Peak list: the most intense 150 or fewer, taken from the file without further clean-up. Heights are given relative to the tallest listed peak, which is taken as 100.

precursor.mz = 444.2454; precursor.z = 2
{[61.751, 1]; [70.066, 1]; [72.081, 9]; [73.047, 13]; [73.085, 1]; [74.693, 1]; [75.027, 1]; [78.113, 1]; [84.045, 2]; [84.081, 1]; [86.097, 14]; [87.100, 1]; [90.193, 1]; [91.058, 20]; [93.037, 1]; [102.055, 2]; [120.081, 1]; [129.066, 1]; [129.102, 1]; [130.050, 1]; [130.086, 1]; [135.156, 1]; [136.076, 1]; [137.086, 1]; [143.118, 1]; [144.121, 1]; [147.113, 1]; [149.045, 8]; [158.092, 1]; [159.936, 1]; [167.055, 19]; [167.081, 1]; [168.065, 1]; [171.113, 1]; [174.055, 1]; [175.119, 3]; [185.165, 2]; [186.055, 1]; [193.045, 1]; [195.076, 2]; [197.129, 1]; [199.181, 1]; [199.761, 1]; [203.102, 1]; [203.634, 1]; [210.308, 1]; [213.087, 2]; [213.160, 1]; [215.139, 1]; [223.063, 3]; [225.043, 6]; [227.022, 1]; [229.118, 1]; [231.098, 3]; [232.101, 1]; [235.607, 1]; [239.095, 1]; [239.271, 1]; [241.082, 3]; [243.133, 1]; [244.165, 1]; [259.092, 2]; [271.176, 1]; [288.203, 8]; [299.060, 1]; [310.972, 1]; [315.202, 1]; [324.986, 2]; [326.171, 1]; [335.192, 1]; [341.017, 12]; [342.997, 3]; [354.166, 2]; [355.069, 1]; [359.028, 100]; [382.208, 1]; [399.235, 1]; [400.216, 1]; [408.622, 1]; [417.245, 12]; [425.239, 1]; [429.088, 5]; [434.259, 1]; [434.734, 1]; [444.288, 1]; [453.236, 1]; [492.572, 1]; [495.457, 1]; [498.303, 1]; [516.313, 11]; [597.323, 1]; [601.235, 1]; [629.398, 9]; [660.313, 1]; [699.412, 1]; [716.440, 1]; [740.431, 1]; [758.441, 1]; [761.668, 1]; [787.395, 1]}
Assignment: EELVEIR [99%]
PTMs: none | Molecular formula: C38H66N10O14 | Theoretical neutral mass: 886.4760 Da | Matched intensity: 28% | Bonds covered: 6 of 6 | Species: Nitrososphaera viennensis | Observed mass: 886.476 Da | Order taken from the database: none
Peak assignments: 175.12: y1, 288.20: y2, 417.25: y3, 516.31: y4, 629.40: y5, 315.20: y5^2, 758.44: y6, 259.09: b2, 158.09: y1-NH3, 271.18: y2-NH3, 399.24: y3-H2O, 400.22: y3-NH3, 498.30: y4-H2O, 740.43: y6-H2O, 241.08: b2-H2O, 354.17: b3-H2O, 453.24: b4-H2O, 102.06: a1, 231.10: a2, 72.08: imm. V, 84.05: imm. E-H2O, 86.10: imm. L/I, 73.09: imm. V+i, 87.10: imm. L/I+i, 232.10: a2+i

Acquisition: The biological material was derived from Nitrososphaera viennensis EN76. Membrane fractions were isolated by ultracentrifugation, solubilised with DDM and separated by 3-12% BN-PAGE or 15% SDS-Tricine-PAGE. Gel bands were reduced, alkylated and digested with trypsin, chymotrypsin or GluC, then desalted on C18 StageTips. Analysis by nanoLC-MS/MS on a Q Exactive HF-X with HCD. The sample: strain: EN76; material: membrane fraction; medium: freshwater medium with ammonium chloride and pyruvate; setting: continuous bioreactor culture; extract: n-dodecyl-beta-D-maltoside solubilised membrane proteins, gel bands. Protein digestion was performed with trypsin. Charge deconvolution was applied to those fragments whose charge was readable.